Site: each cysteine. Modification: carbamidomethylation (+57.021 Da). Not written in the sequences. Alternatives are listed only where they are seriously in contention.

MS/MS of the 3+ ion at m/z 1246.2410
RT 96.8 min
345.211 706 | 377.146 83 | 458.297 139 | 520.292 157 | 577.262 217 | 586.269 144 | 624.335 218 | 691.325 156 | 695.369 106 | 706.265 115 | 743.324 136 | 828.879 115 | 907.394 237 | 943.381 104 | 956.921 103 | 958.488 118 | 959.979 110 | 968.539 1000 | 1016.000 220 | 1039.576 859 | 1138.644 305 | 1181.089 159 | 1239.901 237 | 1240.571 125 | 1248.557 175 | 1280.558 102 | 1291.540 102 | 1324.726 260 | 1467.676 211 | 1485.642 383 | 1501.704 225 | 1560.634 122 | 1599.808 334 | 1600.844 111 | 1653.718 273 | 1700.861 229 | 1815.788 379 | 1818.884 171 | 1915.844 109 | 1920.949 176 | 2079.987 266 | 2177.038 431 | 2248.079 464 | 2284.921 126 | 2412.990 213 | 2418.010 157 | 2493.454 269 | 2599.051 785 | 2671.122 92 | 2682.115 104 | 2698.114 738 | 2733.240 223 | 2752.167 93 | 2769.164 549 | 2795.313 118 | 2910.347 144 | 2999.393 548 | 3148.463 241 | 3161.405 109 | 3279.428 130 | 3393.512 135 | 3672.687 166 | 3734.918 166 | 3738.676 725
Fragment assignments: 345.211: y3; 458.297: y4; 968.539: y9; 1039.576: y10; 520.292: y10 2+; 1138.644: y11; 1324.726: y12; 1599.808: y14; 1700.861: y15; 2177.038: y19; 2248.079: y20; 1181.089: y21 2+; 2795.313: y25; 2910.347: y26; 577.262: b5; 1560.634: b14; 2284.921: b20; 2412.990: b21; 2599.051: b22; 2698.114: b23; 2769.164: b24; 3279.428: b29; 1240.571: precursor-NH3 3+; 377.146: int(TM(ox)Q); 624.335: int(PVDQAL)
Ranking:
1. GIDQYSYDGDDFLAFDDVTM(ox)QWVAPVDQALPTK 90%
Modifications: oxidation on M20
Error: +2.3 ppm
Neutral mass: 3735.701 Da
Order not shown by the fragments: G1-Y5, S6-Y7, G9-F12, F15-V18, P25-A29, P31-K33

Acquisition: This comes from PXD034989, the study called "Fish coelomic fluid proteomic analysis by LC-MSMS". The protease here was trypsin. Measured on timsTOF Pro.